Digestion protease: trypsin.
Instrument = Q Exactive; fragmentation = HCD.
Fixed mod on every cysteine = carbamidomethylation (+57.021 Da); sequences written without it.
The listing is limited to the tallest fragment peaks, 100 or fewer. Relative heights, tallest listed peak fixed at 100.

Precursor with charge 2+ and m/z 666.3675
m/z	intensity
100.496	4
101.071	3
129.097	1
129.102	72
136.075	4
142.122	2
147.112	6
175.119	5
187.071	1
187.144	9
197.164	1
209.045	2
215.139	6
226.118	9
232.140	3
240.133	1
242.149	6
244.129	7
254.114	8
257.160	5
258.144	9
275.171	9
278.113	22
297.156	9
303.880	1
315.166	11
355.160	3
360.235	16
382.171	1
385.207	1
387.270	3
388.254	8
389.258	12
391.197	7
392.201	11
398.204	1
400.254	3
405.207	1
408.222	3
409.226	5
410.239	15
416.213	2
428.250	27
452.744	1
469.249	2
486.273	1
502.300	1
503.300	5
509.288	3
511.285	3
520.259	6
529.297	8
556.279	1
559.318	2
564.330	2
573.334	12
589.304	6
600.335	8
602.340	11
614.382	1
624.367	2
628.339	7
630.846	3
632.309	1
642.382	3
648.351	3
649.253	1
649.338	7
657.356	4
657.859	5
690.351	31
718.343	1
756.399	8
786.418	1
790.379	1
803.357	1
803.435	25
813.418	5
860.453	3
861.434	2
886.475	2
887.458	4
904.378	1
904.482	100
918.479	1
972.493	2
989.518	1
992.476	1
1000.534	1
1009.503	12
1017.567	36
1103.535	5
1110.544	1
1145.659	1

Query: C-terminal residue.
That is arginine (R).

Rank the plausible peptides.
{"AN[Deamidated]KITITNDKGR": "firm"}

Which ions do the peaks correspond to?
904.482 y8+, 1017.567 y9+, 690.351 y6+, 428.250 b4+, 803.435 y7+, 360.235 y3+, 410.239 b4-H2O+, 573.334 y10++, 315.166 b3+, 187.144 IT-CO internal, 297.156 b3-H2O+, 529.297 b5+, 244.129 N[Deamidated]K internal, 215.139 IT internal, 589.304 y5+, 657.859 precursor-NH3++, 175.119 y1+, 887.458 y8-NH3+, 657.356 precursor-H2O++, 630.846 y11++, 400.254 a4+, 509.288 y9++, 511.285 b5-H2O+, 232.140 y2+, 642.382 b6+, 564.330 y10-H2O++, 972.493 b9+, 624.367 b6-H2O+, 886.475 y8-H2O+, 452.744 y8++, 1000.534 y9-NH3+, 614.382 a6+, 1145.659 y10+, 187.071 b2+